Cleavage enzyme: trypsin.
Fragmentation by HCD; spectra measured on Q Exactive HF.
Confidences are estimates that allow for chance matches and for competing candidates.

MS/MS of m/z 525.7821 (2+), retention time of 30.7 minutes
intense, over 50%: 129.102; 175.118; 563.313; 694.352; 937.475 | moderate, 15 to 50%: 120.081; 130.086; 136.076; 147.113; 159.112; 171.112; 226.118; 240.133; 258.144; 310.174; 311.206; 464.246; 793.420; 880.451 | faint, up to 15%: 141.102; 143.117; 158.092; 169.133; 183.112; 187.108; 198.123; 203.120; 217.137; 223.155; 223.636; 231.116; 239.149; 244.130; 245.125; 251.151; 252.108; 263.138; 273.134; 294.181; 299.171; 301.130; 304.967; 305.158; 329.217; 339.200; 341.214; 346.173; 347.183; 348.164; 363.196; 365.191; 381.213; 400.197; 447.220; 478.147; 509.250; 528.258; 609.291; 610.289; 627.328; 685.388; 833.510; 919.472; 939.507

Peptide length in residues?
Length: 10 residues.

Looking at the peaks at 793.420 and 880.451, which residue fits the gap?
The distance between the peaks is 87.031, which fits the residue mass of serine (S), 87.032.

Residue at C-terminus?
That is arginine (R).

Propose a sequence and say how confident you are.
IGSVMVTTSR
Match confidence: 99%

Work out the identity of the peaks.
143.117 a2
158.092 y1-NH3
159.112 internal-SV-CO
171.112 b2
175.118 y1
187.108 internal-SV
203.120 internal-VM-CO
226.118 internal-GSV-H2O
231.116 internal-VM
240.133 b3-H2O
244.130 internal-GSV
245.125 y2-NH3
258.144 b3
339.200 b4-H2O
346.173 y3-NH3
363.196 y3
447.220 y4-NH3
464.246 y4
563.313 y5
694.352 y6
793.420 y7
880.451 y8
937.475 y9

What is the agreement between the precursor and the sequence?
The theoretical m/z is 525.7842, which gives an error of -4.1 ppm.

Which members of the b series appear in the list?
b2 and b3.